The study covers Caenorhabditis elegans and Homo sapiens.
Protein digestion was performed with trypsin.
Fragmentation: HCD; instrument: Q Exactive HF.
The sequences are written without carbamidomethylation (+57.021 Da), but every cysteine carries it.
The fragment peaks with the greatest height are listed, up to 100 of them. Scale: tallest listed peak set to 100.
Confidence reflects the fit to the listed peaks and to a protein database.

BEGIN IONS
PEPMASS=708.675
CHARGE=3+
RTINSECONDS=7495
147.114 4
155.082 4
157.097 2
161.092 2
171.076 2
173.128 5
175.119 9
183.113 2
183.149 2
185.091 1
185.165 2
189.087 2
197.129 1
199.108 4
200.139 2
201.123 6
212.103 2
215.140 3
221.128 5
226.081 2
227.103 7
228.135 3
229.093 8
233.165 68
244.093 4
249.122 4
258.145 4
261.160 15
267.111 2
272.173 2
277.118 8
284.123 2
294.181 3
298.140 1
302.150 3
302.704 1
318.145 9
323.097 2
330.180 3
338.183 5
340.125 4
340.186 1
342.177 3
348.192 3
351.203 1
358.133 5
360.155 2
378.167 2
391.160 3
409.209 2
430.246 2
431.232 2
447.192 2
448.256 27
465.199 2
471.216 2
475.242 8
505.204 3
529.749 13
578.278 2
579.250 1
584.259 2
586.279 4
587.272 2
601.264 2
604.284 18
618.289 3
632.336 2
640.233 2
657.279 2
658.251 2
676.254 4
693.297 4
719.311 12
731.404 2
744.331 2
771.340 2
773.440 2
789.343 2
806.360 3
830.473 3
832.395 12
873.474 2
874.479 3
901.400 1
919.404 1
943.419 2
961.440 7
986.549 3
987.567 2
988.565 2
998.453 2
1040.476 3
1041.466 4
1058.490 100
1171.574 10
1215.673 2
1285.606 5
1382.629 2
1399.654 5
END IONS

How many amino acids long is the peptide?
Number of residues: 17.

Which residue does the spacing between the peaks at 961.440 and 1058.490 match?
The spacing comes out at 97.050. That corresponds to proline (P), residue mass 97.053.

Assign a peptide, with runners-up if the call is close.
FISTFENNLPEIDEHYR
How sure: 0.99
Other contenders: none

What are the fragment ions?
161.092 internal ST-CO; 171.076 internal ST-H2O; 173.128 internal IS-CO; 175.119 y1; 183.113 internal IS-H2O; 189.087 internal ST; 199.108 internal PE-CO; 200.139 internal NL-CO; 201.123 internal IS; 221.128 internal TF-CO; 226.081 internal EN-H2O; 227.103 internal PE; 228.135 internal NL; 229.093 internal NN; 233.165 a2; 244.093 internal EN; 249.122 internal TF; 261.160 b2; 277.118 internal FE; 330.180 b3-H2O; 338.183 y2; 340.125 internal ENN-H2O; 340.186 internal LPE; 342.177 internal NNL; 348.192 b3; 358.133 internal ENN; 360.155 y5++; 378.167 internal TFE; 391.160 internal FEN; 431.232 b4-H2O; 465.199 internal STFE; 471.216 internal ENNL; 475.242 y3; 505.204 internal FENN; 529.749 y8++; 584.259 internal PEIDE; 604.284 y4; 719.311 y5; 832.395 y6; 943.419 y7-H2O; 961.440 y7; 1040.476 y8-H2O; 1041.466 y8-NH3; 1058.490 y8; 1171.574 y9; 1285.606 y10; 1382.629 y11-NH3; 1399.654 y11

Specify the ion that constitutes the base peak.
The ion at m/z 1058.490 is y8, corresponding to the last 8 residues (PEIDEHYR), charge 1+.

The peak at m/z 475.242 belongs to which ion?
The peak at m/z 475.242 is assigned to y3, which represents the last 3 residues (HYR), charge 1+.

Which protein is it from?
WSN domain-containing protein (CELE_W03F11.4, O01777, Caenorhabditis elegans), residues 511 to 527.

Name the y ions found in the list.
y1, y2, y3, y4, y5, y6, y7, y8, y9, y10 and y11.